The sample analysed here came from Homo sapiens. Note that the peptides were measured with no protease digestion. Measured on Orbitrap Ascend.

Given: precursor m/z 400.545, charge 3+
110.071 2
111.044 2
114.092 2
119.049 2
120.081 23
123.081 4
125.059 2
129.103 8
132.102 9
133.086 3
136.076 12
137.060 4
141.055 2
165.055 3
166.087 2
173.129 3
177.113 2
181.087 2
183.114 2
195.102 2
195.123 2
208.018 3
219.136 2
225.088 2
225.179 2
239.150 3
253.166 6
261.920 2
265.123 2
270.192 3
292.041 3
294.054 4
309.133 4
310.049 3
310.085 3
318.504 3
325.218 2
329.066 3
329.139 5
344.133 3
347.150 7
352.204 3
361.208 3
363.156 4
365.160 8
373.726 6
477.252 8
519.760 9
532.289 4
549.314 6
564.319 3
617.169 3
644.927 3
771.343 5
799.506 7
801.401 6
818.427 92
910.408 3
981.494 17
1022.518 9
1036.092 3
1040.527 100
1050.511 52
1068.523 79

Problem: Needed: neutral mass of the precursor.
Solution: Evaluating 3 × (m/z − 1.00728) gives 1198.613 Da.

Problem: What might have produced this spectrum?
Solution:
1. IRYGGRDYSL (high)

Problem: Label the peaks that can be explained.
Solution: y1 +L at 132.102, y2 +S at 219.136, b2 +IR at 270.192, b6^2 at 352.204, b7 +D at 818.427, b8 +Y at 981.494, b9 +S at 1068.523, y1-18 at 114.092, b2-17 at 253.166, b7-17 at 801.401, b9-18 at 1050.511, a9 at 1040.527, imm Y at 136.076

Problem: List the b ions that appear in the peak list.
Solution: b2, b6, b7, b8 and b9.

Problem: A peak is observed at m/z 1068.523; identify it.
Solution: m/z 1068.523 is identified as b9, representing the first 9 residues (IRYGGRDYS), charge 1+.

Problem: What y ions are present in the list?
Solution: y1 and y2.

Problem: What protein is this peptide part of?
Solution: Myoferlin (MYOF, Q9NZM1), residues 1698 to 1707.